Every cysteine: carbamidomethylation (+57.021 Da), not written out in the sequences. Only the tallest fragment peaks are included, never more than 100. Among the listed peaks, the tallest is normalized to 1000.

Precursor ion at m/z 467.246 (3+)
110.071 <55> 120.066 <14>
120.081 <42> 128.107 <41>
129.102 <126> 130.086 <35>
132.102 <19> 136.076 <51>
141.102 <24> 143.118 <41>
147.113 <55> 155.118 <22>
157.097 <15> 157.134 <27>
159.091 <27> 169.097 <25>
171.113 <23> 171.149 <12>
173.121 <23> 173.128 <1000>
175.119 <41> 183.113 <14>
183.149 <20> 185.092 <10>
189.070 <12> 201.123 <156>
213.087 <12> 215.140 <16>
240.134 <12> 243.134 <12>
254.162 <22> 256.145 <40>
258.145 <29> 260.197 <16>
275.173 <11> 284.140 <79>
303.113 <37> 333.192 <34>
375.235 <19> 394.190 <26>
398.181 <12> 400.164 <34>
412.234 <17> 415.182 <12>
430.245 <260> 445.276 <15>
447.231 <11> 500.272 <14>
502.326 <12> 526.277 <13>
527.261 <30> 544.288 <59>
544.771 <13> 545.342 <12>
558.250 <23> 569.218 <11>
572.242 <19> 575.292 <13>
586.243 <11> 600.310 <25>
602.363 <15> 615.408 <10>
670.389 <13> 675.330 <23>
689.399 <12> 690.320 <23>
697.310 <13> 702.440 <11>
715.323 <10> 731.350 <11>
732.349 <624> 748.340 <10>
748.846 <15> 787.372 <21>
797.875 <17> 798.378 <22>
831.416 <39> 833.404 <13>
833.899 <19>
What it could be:
#1 LKEEIPDWNQK [0.90]
Modifications: none
Theoretical neutral mass: 1398.7143 Da
Cleavages seen: 6 of 10
Measured neutral mass: 1398.716 Da
Fragment assignments: 129.102 y1-H2O, 130.086 y1-NH3, 147.113 y1, 159.091 immonium W, 258.145 y2-NH3, 275.173 y2, 394.190 y6++, 500.272 b4, 575.292 y4, 690.320 y5, 787.372 y6
Further peaks fit a co-eluting peptide: TVGMNPWK/2 at m/z 466.74, with 201.123 b2, 333.192 y2, 430.245 y3, 544.288 y4, 675.330 y5, 732.349 y6, 831.416 y7

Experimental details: Digestion of the proteins employed trypsin. Instrument used: Orbitrap Exploris 480. Fragmentation used: HCD.